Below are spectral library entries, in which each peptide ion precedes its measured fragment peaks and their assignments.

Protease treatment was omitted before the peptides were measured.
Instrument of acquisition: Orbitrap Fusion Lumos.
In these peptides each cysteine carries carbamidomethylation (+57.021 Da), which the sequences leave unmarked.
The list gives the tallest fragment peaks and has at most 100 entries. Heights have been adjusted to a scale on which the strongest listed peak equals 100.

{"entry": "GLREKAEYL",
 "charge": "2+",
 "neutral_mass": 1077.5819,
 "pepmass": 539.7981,
 "mz_values": [110.071, 112.050, 122.080, 129.102, 132.102, 136.075, 143.118, 182.081, 201.086, 247.107, 249.159, 253.116, 265.117, 269.112, 270.144, 288.154, 293.112, 295.164, 327.214, 348.194, 359.190, 361.201, 378.721, 401.222, 451.246, 456.253, 473.282, 584.350, 627.391, 637.377, 638.369, 655.386, 695.281, 696.285, 747.409, 756.434, 766.419, 767.409, 784.429, 790.452, 801.435, 808.365, 818.451, 902.468, 914.516, 919.497, 929.479, 947.493, 965.502, 1032.580, 1060.574, 1078.586],
 "intensity_values": [2, 1, 1, 3, 2, 15, 2, 4, 1, 1, 2, 1, 2, 4, 4, 2, 1, 12, 2, 1, 1, 1, 3, 1, 2, 1, 2, 8, 2, 7, 1, 12, 1, 2, 3, 6, 5, 1, 39, 3, 7, 1, 3, 5, 1, 56, 4, 33, 16, 11, 5, 100],
 "ion": ["", "", "", "", "y1+", "imm(Y)", "a2+", "", "", "", "", "", "", "", "", "", "", "y2+", "b3+", "", "", "", "", "", "", "b4+", "", "b5+", "a6+", "b6-H2O+", "", "b6+", "", "", "", "a7+", "b7-H2O+", "b7-NH3+", "b7+", "", "", "", "", "", "", "a8+", "b8-H2O+", "b8+", "", "", "", "prec+"]}
Est. probability: 0.99

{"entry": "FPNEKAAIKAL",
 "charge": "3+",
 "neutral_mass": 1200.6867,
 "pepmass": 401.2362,
 "mz_values": [104.070, 110.071, 115.086, 120.081, 129.102, 132.065, 132.102, 136.075, 143.117, 155.117, 157.133, 167.081, 178.153, 182.128, 185.128, 185.164, 191.117, 200.138, 203.138, 205.100, 212.102, 216.097, 217.133, 217.154, 226.118, 228.133, 240.133, 242.186, 243.154, 244.092, 254.174, 256.164, 261.637, 263.126, 263.946, 270.641, 281.137, 313.150, 313.222, 323.947, 331.233, 341.143, 348.704, 355.161, 357.745, 358.168, 366.189, 367.206, 384.200, 384.234, 384.260, 405.727, 413.742, 418.236, 421.271, 437.284, 443.223, 444.316, 448.269, 452.213, 455.296, 462.769, 469.237, 495.291, 514.259, 515.355, 522.264, 523.247, 540.278, 565.381, 583.394, 586.388, 594.289, 610.314, 611.313, 627.343, 641.400, 682.658, 689.368, 694.421, 696.403, 707.374, 712.431, 714.487, 724.399, 755.441, 758.375, 819.442, 826.468, 843.527, 852.491, 905.517, 906.508, 923.528, 941.538, 957.565, 1019.697, 1054.621, 1127.835, 1202.299],
 "intensity_values": [4, 2, 1, 100, 41, 1, 9, 2, 2, 3, 4, 2, 2, 1, 4, 2, 1, 2, 7, 2, 10, 2, 2, 4, 2, 2, 3, 3, 11, 2, 4, 2, 1, 2, 1, 2, 3, 2, 2, 2, 9, 6, 2, 2, 1, 2, 1, 3, 3, 1, 9, 2, 2, 1, 2, 1, 2, 4, 2, 2, 3, 1, 4, 1, 3, 4, 3, 2, 6, 1, 2, 6, 3, 1, 11, 5, 1, 1, 3, 2, 2, 2, 2, 3, 11, 2, 1, 1, 2, 3, 7, 6, 2, 12, 9, 12, 1, 25, 2, 1],
 "ion": ["", "", "", "imm(F)", "", "", "y1+", "", "", "", "", "", "", "", "y2-H2O+", "", "", "", "y2+", "", "", "", "a2+", "", "", "", "", "", "", "", "", "internal AAI", "", "", "", "", "", "", "y3-H2O+", "", "y3+", "internal PNE", "", "", "y7++", "", "", "", "", "", "internal KAAI", "", "", "", "", "", "internal NEKA", "y4+", "", "", "", "", "internal PNEK", "", "", "y5+", "", "", "internal PNEKA", "", "", "y6+", "", "", "internal PNEKAA", "", "", "", "", "", "", "", "", "y7+", "", "", "b7+", "", "", "y8+", "", "", "", "", "", "y9+", "", "y10+", "", ""]}
Est. probability: 0.99

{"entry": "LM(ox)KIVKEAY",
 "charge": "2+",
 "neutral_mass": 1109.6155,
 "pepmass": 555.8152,
 "mz_values": [102.054, 104.070, 110.071, 120.080, 122.081, 129.102, 136.076, 165.055, 166.053, 169.133, 173.128, 180.102, 182.081, 185.164, 195.112, 197.128, 201.086, 212.138, 223.155, 228.169, 235.118, 240.134, 244.099, 251.149, 253.118, 261.126, 267.099, 276.136, 288.129, 302.508, 325.223, 327.168, 329.180, 341.255, 357.177, 357.211, 364.149, 365.236, 372.733, 378.670, 388.754, 389.221, 400.754, 408.734, 420.755, 428.249, 434.186, 436.767, 438.306, 451.279, 467.271, 469.347, 470.297, 474.283, 484.292, 488.289, 502.305, 510.254, 510.296, 515.308, 523.221, 524.316, 524.724, 529.301, 532.809, 537.373, 538.332, 541.334, 546.807, 551.060, 551.307, 580.382, 598.392, 601.372, 601.527, 609.320, 638.363, 669.427, 678.242, 689.092, 722.409, 730.357, 752.466, 794.518, 832.497, 850.501, 858.510, 865.547, 929.548, 933.532, 944.490, 990.506, 992.962, 997.532, 1012.526, 1019.467, 1046.621, 1097.898, 1110.531, 1110.619],
 "intensity_values": [1, 1, 2, 3, 3, 24, 9, 7, 2, 5, 3, 34, 20, 2, 2, 13, 2, 3, 2, 4, 2, 2, 3, 2, 10, 20, 3, 5, 2, 1, 3, 2, 4, 3, 2, 3, 2, 2, 2, 3, 2, 6, 2, 2, 2, 4, 4, 2, 4, 4, 10, 3, 3, 2, 2, 3, 7, 19, 2, 3, 2, 3, 3, 2, 2, 3, 3, 5, 2, 3, 3, 4, 5, 7, 2, 21, 4, 13, 5, 2, 23, 2, 4, 4, 3, 82, 15, 15, 35, 2, 3, 13, 3, 38, 7, 3, 46, 3, 10, 100],
 "ion": ["imm(E)", "", "", "", "", "", "imm(Y)", "", "", "", "", "", "y1+", "", "", "b2-CH4SO+", "internal EA", "", "", "internal VK", "", "", "", "", "y2+", "b2+", "", "internal M(ox)K", "", "", "b3-CH4SO+", "", "internal KEA", "internal KIV", "", "internal VKE", "y3-H2O+", "b6++", "", "", "", "b3+", "", "", "b7-H2O++", "internal VKEA", "", "", "b4-CH4SO+", "", "", "internal KIVK", "internal IVKE", "", "b4-H2O+", "internal M(ox)KIV", "b4+", "y4+", "", "", "", "", "", "", "", "b5-CH4SO+", "", "", "prec-H2O++", "", "", "", "", "b5+", "", "y5+", "", "", "", "", "y6+", "", "", "", "y7-H2O+", "y7+", "b7+", "b8-CH4SO+", "b8+", "y8-CH4SO+", "", "", "", "y8+", "", "", "", "", "", "prec+"]}
Est. probability: 0.99